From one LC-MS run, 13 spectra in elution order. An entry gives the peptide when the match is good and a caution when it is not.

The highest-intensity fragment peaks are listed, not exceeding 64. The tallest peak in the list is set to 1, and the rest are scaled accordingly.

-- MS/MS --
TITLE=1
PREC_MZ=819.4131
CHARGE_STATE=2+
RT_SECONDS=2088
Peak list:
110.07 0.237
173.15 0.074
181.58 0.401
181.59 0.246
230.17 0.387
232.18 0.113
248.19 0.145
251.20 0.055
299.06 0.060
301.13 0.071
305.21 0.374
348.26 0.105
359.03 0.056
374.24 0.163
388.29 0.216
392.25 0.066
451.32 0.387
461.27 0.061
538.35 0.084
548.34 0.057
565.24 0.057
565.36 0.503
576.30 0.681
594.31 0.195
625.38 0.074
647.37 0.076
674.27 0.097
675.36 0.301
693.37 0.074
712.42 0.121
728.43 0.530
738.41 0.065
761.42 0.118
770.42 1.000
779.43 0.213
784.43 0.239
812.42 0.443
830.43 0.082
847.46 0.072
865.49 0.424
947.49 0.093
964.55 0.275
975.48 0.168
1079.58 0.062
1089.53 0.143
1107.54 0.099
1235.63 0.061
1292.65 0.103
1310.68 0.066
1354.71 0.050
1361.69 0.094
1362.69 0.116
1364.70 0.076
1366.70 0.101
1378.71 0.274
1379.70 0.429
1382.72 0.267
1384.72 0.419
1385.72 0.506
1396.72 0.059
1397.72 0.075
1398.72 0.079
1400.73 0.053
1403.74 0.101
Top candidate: [+304.2071]-SS[+79.9663]DVHYNK[+304.2071] 90%; or [+304.2071]-S[+79.9663]SDVHYNK[+304.2071] 5%
The doubt is over which residue is modified.
Bond coverage: 7 of 7
Species: Plasmodium falciparum
Annotation for the leading candidate: p-H3PO4²⁺ 770.42 | b3-H3PO4 576.30 | y3 728.43 | y2 565.36 | b5-H3PO4 812.42 | y4 865.49 | y1 451.32 | whole tag 305.21 | b4-H3PO4 675.36 | y5 964.55 | immonium H 110.07 | b6-H3PO4 975.48 | b7-H3PO4 1089.53 | b3 674.27 | internal HY 301.13 | b1 392.25 | y6 1079.58 | b2-H3PO4 461.27 | y2-NH3 548.34

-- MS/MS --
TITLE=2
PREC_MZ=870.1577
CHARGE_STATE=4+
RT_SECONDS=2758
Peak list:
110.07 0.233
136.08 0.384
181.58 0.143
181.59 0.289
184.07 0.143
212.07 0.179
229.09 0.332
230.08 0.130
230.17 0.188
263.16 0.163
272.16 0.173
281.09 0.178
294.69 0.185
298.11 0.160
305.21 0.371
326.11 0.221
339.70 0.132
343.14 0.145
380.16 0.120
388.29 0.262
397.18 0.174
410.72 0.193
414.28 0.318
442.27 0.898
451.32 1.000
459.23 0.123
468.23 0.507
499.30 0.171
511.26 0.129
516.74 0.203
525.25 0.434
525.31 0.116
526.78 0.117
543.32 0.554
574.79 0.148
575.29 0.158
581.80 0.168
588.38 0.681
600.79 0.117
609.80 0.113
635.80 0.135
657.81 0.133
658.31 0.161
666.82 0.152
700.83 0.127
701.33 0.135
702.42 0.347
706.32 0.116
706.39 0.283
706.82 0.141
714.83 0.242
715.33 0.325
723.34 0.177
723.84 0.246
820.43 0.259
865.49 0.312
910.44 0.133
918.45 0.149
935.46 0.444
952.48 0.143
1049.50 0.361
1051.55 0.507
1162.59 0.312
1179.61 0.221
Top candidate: [+304.2071]-HTYNDNVS[+79.9663]NNVSNNNNIQGEYNHK[+304.2071] 98%
Bond coverage: 14 of 23
Species: Plasmodium falciparum
Annotation: y1 451.32 | b1 442.27 | y2 588.38 | b2 543.32 | b5²⁺ 468.23 | y6 1051.55 | b5 935.46 | b6²⁺ 525.25 | immonium Y 136.08 | whole tag 305.21 | b6 1049.50 | y3 702.42 | internal NN 229.09 | a1 414.28 | y4 865.49 | y7-NH3 1162.59 | b3 706.39 | b4 820.43 | b10-H3PO4²⁺ 13C 723.84 | immonium H 110.07 | y7 1179.61 | b6-NH3²⁺ 516.74 | b4²⁺ 410.72 | y2²⁺ 294.69 | b10-H3PO4²⁺ 723.34 | b2²⁺ 272.16 | y7-NH3²⁺ 581.80 | b2-H2O²⁺ 263.16 | b7²⁺ 13C 575.29 | y13²⁺ 918.45 | b7²⁺ 574.79 | internal NNN 343.14 | internal ND 230.08 | b5-H2O²⁺ 459.23 | b2-H2O 525.31

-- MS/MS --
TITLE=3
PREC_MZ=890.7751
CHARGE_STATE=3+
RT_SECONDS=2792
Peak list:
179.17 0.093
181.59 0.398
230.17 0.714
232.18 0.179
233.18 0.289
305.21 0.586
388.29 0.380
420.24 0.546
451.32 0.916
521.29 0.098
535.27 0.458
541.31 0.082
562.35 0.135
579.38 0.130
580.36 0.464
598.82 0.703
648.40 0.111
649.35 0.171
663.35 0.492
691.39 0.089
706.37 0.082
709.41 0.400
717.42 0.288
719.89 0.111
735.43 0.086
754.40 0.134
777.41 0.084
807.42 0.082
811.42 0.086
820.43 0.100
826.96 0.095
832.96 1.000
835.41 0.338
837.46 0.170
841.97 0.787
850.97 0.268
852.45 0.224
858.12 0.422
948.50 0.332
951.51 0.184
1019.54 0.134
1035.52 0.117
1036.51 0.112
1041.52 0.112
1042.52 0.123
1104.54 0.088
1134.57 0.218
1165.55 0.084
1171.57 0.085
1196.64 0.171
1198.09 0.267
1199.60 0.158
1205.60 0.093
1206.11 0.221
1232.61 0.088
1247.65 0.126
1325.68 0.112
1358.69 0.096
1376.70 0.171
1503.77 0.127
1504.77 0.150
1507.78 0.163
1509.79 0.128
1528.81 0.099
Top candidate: [+304.2071]-DDK[+304.2071]NDEIS[+79.9663]NNQEEK[+304.2071] 99%
Bond coverage: 11 of 13
Species: Plasmodium falciparum
Annotation: y1 451.32 | b5²⁺ 598.82 | whole tag 305.21 | b1 420.24 | b6²⁺ 663.35 | y2 580.36 | b2 535.27 | p-H3PO4³⁺ 858.12 | y3 709.41 | y7-H3PO4 1134.57 | y5 951.51 | b5 1196.64 | y9-H3PO4 1376.70 | y4 837.46 | b8-H3PO4 1507.78 | y2-H2O 562.35 | y12-H3PO4²⁺ 1019.54 | b8-H3PO4²⁺ 754.40 | y8-H3PO4 1247.65 | b6 1325.68 | b7²⁺ 719.89 | y4-NH3 820.43 | y3-H2O 691.39 | b9-H3PO4²⁺ 811.42 | internal DK[+304.2071]ND 777.41 | b4²⁺ 541.31

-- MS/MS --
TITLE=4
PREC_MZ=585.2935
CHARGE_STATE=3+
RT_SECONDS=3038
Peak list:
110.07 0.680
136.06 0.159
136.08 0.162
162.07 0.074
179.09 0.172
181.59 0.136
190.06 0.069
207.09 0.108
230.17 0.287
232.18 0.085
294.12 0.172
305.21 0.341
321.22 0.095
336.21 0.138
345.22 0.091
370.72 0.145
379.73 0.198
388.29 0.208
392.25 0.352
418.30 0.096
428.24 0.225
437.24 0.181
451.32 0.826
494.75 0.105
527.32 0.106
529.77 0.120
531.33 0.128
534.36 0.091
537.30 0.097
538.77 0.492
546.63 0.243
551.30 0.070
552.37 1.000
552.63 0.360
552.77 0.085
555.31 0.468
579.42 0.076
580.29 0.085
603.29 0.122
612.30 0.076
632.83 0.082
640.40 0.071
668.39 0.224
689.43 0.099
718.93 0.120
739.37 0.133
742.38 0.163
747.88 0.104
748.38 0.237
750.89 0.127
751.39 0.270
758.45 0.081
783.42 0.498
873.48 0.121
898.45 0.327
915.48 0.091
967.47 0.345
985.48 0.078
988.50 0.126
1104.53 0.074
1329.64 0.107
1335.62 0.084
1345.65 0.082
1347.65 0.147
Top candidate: [+304.2071]-SYLDDS[+79.9663]HTK[+304.2071] 99%
Bond coverage: 8 of 8
Species: Plasmodium falciparum
Annotation: y2 552.37 | y1 451.32 | immonium H 110.07 | b4 783.42 | b2 555.31 | p-H3PO4³⁺ 552.63 | b1 392.25 | b6-H3PO4 967.47 | whole tag 305.21 | b5 898.45 | b3 668.39 | y4-H3PO4²⁺ 379.73 | y5-H3PO4²⁺ 437.24 | immonium Y 136.08 | y3-H2O²⁺ 336.21 | y6-H3PO4 988.50 | b8-H3PO4²⁺ 603.29 | y5-H3PO4 873.48 | a2 527.32 | y6-H3PO4²⁺ 494.75 | y3 689.43 | b2-H2O 537.30 | y2-H2O 534.36 | y3²⁺ 345.22 | b7-H3PO4²⁺ 552.77 | y8-H3PO4²⁺ 632.83 | y4-H3PO4 758.45 | b7-H3PO4 1104.53 | a3 640.40 | y7-H3PO4²⁺ 551.30

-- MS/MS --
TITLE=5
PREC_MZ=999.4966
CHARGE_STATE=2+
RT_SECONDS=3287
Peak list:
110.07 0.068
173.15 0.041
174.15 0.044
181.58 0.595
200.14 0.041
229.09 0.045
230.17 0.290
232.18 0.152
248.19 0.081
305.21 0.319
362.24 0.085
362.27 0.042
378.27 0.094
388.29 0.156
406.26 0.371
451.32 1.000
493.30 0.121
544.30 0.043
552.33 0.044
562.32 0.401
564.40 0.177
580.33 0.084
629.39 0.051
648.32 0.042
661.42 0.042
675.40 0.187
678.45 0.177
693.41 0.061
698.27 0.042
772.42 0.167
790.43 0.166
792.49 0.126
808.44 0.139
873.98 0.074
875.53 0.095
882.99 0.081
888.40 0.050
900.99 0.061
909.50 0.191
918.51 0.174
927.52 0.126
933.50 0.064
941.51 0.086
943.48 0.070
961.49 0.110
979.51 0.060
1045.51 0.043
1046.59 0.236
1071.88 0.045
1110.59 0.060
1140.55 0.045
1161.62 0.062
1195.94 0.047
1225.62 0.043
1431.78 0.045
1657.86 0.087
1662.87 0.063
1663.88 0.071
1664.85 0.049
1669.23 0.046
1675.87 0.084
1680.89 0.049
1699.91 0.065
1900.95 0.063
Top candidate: [+304.2071]-TSS[+79.9663]IDGNM[+15.9949]NNIK[+304.2071] 99%
Bond coverage: 8 of 11
Species: Plasmodium falciparum
Annotation: y1 451.32 | b3-H3PO4 562.32 | b1 406.26 | whole tag 305.21 | y7-CH4SO 1046.59 | b4-H3PO4 675.40 | y2 564.40 | y3 678.45 | b5-H3PO4 790.43 | y4 792.49 | b2 493.30 | b7-H3PO4 961.49 | y5-CH4SO 875.53 | a1 378.27 | y8-CH4SO 1161.62 | y7 1110.59 | b5 888.40 | y8 1225.62 | y3-NH3 661.42

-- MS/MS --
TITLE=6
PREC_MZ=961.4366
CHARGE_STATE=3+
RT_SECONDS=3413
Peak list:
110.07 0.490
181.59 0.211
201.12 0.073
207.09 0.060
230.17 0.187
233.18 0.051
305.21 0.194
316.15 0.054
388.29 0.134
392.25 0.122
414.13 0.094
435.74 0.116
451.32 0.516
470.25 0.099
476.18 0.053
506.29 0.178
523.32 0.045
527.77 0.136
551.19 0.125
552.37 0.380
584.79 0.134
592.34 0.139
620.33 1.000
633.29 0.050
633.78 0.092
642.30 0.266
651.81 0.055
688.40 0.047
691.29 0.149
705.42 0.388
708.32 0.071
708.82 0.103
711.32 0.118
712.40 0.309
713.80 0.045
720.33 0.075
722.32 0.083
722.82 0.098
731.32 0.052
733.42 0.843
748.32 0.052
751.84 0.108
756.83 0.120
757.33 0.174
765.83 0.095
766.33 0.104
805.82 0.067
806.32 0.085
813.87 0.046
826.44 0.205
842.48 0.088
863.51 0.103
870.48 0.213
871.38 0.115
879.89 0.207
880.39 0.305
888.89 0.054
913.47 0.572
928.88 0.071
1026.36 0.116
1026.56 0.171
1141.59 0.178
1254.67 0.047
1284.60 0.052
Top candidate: [+304.2071]-SNNIHS[+79.9663]DNDC[+57.0215]SIDISNC[+57.0215]TK[+304.2071] 99%
Bond coverage: 14 of 18
Species: Plasmodium falciparum
Annotation: b3 620.33 | b4 733.42 | y5 913.47 | y1 451.32 | immonium H 110.07 | a4 705.42 | y2 552.37 | y3 712.40 | b13-H3PO4²⁺ 13C 880.39 | b9-H3PO4²⁺ 642.30 | b5 870.48 | b13-H3PO4²⁺ 879.89 | y4 826.44 | whole tag 305.21 | b2 506.29 | y7 1141.59 | y6 1026.56 | b9²⁺ 691.29 | a3 592.34 | b7-H3PO4²⁺ 527.77 | b8-H3PO4²⁺ 584.79 | b1 392.25 | b5²⁺ 435.74 | b11-H3PO4²⁺ 13C 766.33 | b6-H3PO4²⁺ 470.25 | b10-H3PO4²⁺ 13C 722.82 | b11-H3PO4²⁺ 765.83 | a5 842.48 | b11-H2O²⁺ 13C 806.32 | b10-H3PO4²⁺ 722.32 | internal SI 201.12 | b13²⁺ 928.88 | b11-H2O²⁺ 805.82 | internal SID 316.15 | internal DC[+57.0215]SI 476.18 | y8 1254.67

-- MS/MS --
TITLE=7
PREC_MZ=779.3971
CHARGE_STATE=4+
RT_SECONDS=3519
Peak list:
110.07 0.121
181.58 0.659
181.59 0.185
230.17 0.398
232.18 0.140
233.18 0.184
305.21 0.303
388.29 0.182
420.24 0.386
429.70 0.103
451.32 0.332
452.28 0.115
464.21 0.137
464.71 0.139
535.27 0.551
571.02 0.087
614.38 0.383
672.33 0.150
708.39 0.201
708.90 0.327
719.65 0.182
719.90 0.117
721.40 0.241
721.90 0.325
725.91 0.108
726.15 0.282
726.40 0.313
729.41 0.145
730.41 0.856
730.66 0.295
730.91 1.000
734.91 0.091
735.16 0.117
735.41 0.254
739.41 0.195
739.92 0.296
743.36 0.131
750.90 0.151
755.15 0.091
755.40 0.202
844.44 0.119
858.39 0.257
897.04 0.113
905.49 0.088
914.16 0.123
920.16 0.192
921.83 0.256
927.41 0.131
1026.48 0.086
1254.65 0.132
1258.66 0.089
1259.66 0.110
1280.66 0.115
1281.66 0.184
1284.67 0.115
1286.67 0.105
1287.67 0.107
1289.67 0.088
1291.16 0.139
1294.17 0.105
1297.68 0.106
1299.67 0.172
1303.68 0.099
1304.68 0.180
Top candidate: [+304.2071]-DDHADS[+79.9663]VTT[+79.9663]K[+304.2071]K[+304.2071]DDYK[+304.2071] 55%; or [+304.2071]-DDHADS[+79.9663]VT[+79.9663]TK[+304.2071]K[+304.2071]DDYK[+304.2071] 40%
The doubt is over which residue is modified.
Species: Plasmodium falciparum
Annotation for the leading candidate: b2 535.27 | b1 420.24 | y2 614.38 | y1 451.32 | whole tag 305.21 | b5 858.39 | b3 672.33 | y3 729.41 | b6-H3PO4²⁺ 13C 464.71 | b6-H3PO4²⁺ 464.21 | b6-H3PO4 927.41 | b4 743.36 | immonium H 110.07 | y4 844.44 | b5²⁺ 429.70 | b7-H3PO4 1026.48

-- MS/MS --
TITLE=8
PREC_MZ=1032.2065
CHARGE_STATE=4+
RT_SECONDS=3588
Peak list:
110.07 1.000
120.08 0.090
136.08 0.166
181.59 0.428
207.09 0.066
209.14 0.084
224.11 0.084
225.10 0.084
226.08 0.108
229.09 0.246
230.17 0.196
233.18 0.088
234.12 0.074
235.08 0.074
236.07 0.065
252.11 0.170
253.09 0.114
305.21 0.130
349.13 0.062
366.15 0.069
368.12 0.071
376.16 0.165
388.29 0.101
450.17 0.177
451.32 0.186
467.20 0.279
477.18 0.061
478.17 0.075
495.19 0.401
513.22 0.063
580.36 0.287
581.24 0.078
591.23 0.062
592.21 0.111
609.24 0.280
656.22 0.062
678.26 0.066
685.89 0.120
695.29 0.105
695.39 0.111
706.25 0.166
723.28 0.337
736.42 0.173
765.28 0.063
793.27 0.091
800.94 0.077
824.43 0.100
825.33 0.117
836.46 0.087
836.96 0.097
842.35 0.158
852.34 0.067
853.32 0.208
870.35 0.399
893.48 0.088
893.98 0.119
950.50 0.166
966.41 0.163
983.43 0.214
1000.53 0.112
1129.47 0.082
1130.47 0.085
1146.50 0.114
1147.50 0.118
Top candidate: [+42.0106]-SNNHNNFIYC[+57.0215]S[+79.9663]GTEDDHVNNAETGGK[+304.2071]EDEK[+304.2071] 65%; or [+42.0106]-SNNHNNFIYC[+57.0215]SGT[+79.9663]EDDHVNNAETGGK[+304.2071]EDEK[+304.2071] 30%
The doubt is over which residue is modified.
Species: Plasmodium falciparum
Annotation for the leading candidate: immonium H 110.07 | b4 495.19 | b7 870.35 | b6 723.28 | y2 580.36 | b5 609.24 | a4 467.20 | internal NN 229.09 | b8 983.43 | b7-NH3 853.32 | y1 451.32 | y8²⁺ 736.42 | internal NH 252.11 | y12²⁺ 950.50 | b6-NH3 706.25 | immonium Y 136.08 | internal NNF 376.16 | b8-NH3 966.41 | a7 842.35 | whole tag 305.21 | y7²⁺ 685.89 | y11²⁺ 13C 893.98 | b9 13C 1147.50 | internal DH 253.09 | b9 1146.50 | b5-NH3 592.21 | y3 695.39 | b2-H2O 226.08 | a6 695.29 | y4 824.43 | y10²⁺ 13C 836.96 | immonium F 120.08 | y11²⁺ 893.48 | y10²⁺ 836.46 | b9-NH3 13C 1130.47 | internal NH-CO 224.11 | internal DH-CO 225.10 | b9-NH3 1129.47 | a5 581.24 | y9²⁺ 800.94 | b4-NH3 478.17 | internal DDH 368.12 | internal NNH 366.15 | b7-H2O 852.34 | internal HNNF 513.22 | b5-H2O 591.23 | b4-H2O 477.18

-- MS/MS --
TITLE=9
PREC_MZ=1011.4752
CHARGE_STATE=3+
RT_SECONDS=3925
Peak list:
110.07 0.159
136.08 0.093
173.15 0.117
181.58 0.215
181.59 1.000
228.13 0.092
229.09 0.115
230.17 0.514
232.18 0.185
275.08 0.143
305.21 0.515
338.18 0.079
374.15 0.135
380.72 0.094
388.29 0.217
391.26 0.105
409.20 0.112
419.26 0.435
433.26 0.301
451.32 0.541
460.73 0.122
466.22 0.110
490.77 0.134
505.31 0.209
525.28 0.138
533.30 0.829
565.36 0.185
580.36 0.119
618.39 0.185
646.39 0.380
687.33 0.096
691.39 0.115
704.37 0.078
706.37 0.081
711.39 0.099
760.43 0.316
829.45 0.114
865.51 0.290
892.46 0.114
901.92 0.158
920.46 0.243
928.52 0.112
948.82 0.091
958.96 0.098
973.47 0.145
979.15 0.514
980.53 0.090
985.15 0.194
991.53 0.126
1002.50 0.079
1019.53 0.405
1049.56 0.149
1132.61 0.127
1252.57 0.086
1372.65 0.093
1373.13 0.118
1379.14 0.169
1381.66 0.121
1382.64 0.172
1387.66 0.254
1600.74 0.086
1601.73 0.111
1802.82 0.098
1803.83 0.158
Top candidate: [+304.2071]-NNINC[+57.0215]VITTNNC[+57.0215]YS[+79.9663]DREEK[+304.2071] 99%
Bond coverage: 11 of 18
Species: Plasmodium falciparum
Annotation: b2 533.30 | y1 451.32 | whole tag 305.21 | b1 419.26 | b6 1019.53 | b3 646.39 | b4 760.43 | y4²⁺ 433.26 | y4 865.51 | b5 920.46 | a2 505.31 | a3 618.39 | y12-H3PO4²⁺ 901.92 | y6-H3PO4 1049.56 | internal NC[+57.0215] 275.08 | y6-H3PO4²⁺ 525.28 | internal NC[+57.0215]V 374.15 | y5²⁺ 490.77 | b7 1132.61 | a6 991.53 | y2 580.36 | y3-H2O 691.39 | internal NN 229.09 | a5 892.46 | y10-H3PO4 13C 1601.73 | a1 391.26 | immonium Y 136.08 | y8-H3PO4 1372.65 | internal NI 228.13 | y5 980.53 | y10-H3PO4 1600.74 | b6-NH3 1002.50

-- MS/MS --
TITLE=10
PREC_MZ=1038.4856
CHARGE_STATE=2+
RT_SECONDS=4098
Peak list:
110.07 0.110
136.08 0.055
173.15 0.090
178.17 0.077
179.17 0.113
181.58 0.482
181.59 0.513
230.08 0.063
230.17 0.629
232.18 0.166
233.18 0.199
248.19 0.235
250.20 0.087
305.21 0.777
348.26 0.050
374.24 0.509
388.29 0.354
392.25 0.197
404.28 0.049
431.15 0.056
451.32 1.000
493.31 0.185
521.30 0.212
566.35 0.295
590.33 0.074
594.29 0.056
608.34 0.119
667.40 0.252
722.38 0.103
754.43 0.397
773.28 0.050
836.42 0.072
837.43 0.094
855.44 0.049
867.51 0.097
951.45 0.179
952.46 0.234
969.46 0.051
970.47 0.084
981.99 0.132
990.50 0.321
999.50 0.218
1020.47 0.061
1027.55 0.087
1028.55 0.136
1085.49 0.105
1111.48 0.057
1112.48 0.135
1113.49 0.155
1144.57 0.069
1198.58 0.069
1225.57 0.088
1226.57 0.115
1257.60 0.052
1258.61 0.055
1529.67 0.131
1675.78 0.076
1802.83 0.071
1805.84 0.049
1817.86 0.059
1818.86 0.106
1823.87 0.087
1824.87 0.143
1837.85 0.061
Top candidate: [+304.2071]-SFS[+79.9663]NNDC[+57.0215]ISTDK[+304.2071] 65%; or [+304.2071]-S[+79.9663]FSNNDC[+57.0215]ISTDK[+304.2071] 35%
The doubt is over which residue is modified.
Species: Plasmodium falciparum
Annotation for the leading candidate: y1 451.32 | whole tag 305.21 | y4 754.43 | y2 566.35 | y3 667.40 | b2-H2O 521.30 | b1 392.25 | b6-H3PO4 951.45 | b3-H3PO4 608.34 | b4-H3PO4 722.38 | y5 867.51 | y6 1027.55 | b5-H3PO4 836.42 | b7-H3PO4 1111.48

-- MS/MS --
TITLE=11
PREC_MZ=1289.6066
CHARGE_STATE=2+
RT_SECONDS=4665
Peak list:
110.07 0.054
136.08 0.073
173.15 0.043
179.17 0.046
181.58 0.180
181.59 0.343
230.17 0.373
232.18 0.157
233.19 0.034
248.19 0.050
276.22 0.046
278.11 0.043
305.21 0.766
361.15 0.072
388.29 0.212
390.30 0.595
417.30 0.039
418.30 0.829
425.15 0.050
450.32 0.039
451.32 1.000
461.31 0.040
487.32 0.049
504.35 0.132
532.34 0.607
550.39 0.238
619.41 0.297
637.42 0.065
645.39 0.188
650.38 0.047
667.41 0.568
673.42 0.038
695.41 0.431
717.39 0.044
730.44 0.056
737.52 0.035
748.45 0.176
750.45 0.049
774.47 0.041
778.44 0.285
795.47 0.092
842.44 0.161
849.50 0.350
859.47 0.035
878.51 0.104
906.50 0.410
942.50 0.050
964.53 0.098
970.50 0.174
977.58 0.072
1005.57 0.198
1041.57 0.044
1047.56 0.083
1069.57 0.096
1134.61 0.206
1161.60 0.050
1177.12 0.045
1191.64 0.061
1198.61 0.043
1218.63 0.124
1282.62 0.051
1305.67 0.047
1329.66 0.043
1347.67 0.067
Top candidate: [+304.2071]-INYM[+15.9949]QVEGNM[+15.9949]DTES[+79.9663]VK[+304.2071] 95%
Bond coverage: 10 of 15
Species: Plasmodium falciparum
Annotation: y1 451.32 | b1 418.30 | whole tag 305.21 | b2 532.34 | a1 390.30 | a3 667.41 | b3 695.41 | b5-CH4SO 906.50 | y5-H3PO4 849.50 | y3-H3PO4 619.41 | b4-CH4SO 778.44 | y2 550.39 | b7-CH4SO 1134.61 | b6-CH4SO 1005.57 | y4-H3PO4 748.45 | b5 970.50 | b4 842.44 | a2 504.35 | y6-H3PO4 964.53 | b6 1069.57 | immonium Y 136.08 | b8-CH4SO 1191.64 | y9-H3PO4 1282.62 | internal NYM[+15.9949] 425.15 | a5 942.50 | b9-CH4SO 1305.67 | y3 717.39 | a6 1041.57 | b7 1198.61 | internal NY 278.11

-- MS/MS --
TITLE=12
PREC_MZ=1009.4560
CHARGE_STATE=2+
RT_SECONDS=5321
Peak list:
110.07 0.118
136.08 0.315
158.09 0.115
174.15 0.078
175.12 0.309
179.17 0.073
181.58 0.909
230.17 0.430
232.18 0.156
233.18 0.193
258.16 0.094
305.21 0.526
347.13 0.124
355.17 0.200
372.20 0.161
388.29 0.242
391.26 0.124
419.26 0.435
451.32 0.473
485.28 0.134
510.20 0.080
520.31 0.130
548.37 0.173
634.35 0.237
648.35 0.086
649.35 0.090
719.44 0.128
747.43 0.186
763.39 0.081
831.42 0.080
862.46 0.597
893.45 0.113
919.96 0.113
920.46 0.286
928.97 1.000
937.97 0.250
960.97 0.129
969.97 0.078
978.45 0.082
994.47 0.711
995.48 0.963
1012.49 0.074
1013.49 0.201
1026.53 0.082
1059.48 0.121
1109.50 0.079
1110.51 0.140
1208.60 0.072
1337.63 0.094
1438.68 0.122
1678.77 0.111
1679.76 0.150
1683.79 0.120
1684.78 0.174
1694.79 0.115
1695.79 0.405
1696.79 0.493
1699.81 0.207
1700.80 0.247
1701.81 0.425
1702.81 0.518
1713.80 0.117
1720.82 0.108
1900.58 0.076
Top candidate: [+304.2071]-NTNLDYS[+79.9663]NYLNM[+15.9949]R 80%; or [+304.2071]-NTNLDY[+79.9663]SNYLNM[+15.9949]R 10%; or [+304.2071]-NTNLDYSNY[+79.9663]LNM[+15.9949]R 5%
The doubt is over which residue is modified.
Species: Plasmodium falciparum
Annotation for the leading candidate: b5 862.46 | whole tag 305.21 | b1 419.26 | immonium Y 136.08 | y1 175.12 | b3 634.35 | b4 747.43 | y3-CH4SO 372.20 | y4-CH4SO 485.28 | b2 520.31 | a4 719.44 | a1 391.26 | y1-NH3 158.09 | y2-CH4SO 258.16 | y5-CH4SO 648.35 | b8-H3PO4 1208.60

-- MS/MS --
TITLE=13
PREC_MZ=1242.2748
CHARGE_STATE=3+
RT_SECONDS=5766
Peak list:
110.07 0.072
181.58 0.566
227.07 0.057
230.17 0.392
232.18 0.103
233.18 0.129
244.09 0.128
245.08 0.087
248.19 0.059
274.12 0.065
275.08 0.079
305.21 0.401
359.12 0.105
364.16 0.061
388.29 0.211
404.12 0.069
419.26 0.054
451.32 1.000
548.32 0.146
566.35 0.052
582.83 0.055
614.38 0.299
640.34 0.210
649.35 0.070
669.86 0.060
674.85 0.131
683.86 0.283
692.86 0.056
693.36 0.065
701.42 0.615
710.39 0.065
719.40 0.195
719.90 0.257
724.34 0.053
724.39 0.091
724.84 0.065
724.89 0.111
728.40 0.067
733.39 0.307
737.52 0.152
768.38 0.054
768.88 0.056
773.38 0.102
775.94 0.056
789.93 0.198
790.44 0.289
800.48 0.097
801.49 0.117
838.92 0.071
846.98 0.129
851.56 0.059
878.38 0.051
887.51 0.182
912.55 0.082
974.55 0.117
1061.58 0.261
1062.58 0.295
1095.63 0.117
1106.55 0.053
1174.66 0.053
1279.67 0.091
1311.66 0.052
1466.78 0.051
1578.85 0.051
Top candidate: [+304.2071]-K[+304.2071]NEDS[+79.9663]DSVILC[+57.0215]NEDENISSSVSYK[+304.2071] 95%
Bond coverage: 12 of 23
Species: Plasmodium falciparum
Annotation: y1 451.32 | y3 701.42 | whole tag 305.21 | b8-H3PO4²⁺ 733.39 | y2 614.38 | y7 13C 1062.58 | b9-H3PO4²⁺ 13C 790.44 | b7-H3PO4²⁺ 683.86 | y7 1061.58 | b6-H3PO4²⁺ 640.34 | b9-H3PO4²⁺ 789.93 | y5 887.51 | b1 737.52 | b4²⁺ 548.32 | internal NE 244.09 | y6 974.55 | b4 1095.63 | internal NED 359.12 | b8-H2O²⁺ 773.38 | y4 800.48 | b6-H3PO4 1279.67 | internal ED 245.08 | internal C[+57.0215]N 275.08 | b9²⁺ 838.92 | internal C[+57.0215]NE 404.12 | internal LC[+57.0215] 274.12 | b2 851.56 | internal ED-H2O 227.07 | b5-H3PO4²⁺ 582.83 | y8 1174.66 | b9-H3PO4 1578.85

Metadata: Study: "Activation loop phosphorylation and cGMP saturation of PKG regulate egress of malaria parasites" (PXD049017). This sample is of Plasmodium falciparum 3D7 origin. Saponin-lysed schizonts, urea extraction, LysC/trypsin digestion, TMTpro 18-plex labelling, SMOAC (TiO2 and Fe-NTA) phosphopeptide enrichment, high-pH reversed-phase fractionation; nanoLC on 50 cm EASY-Spray column, Orbitrap DDA with HCD MS2 and SPS MS3. The sample: strain: 3D7; material: schizonts; treatment: compound 2 for 2 h then washout for 15 min; extract: phosphopeptides (SMOAC TiO2 and Fe-NTA), high pH reversed-phase fraction; tmt mix: PKG-GFP control, pkg T695A and pkg T695E lines (rapamycin treated), 3 biological x 2 technical replicates; fraction: 4. Enzymatic digestion was performed using trypsin. Which instrument and fragmentation? Orbitrap Eclipse and HCD.